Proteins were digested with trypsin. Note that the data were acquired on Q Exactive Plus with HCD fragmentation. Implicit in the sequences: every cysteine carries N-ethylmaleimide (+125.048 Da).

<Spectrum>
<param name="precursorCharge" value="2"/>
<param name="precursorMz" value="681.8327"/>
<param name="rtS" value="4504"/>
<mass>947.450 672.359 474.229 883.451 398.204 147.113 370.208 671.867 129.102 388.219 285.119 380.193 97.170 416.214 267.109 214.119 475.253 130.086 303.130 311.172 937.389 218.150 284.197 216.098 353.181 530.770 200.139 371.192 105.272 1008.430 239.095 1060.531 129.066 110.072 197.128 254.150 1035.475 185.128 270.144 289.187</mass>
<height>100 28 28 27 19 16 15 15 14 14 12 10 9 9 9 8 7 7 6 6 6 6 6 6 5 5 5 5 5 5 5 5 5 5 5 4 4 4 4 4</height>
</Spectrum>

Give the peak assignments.
* 147.113 = y1 +K
* 475.253 = y4 +AQE
* 947.450 = y8
* 474.229 = y8^2
* 1060.531 = y9 +L
* 530.770 = y9^2
* 129.066 = b2 +AG
* 216.098 = b3 +S
* 303.130 = b4 +S
* 416.214 = b5 +L
* 129.102 = y1-H2O
* 130.086 = y1-NH3
* 883.451 = y8-CH4SO
* 285.119 = b4-H2O
* 398.204 = b5-H2O
* 388.219 = a5

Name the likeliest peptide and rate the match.
AGSSLPEM[Oxidation]VAQEK
Posterior probability: 99%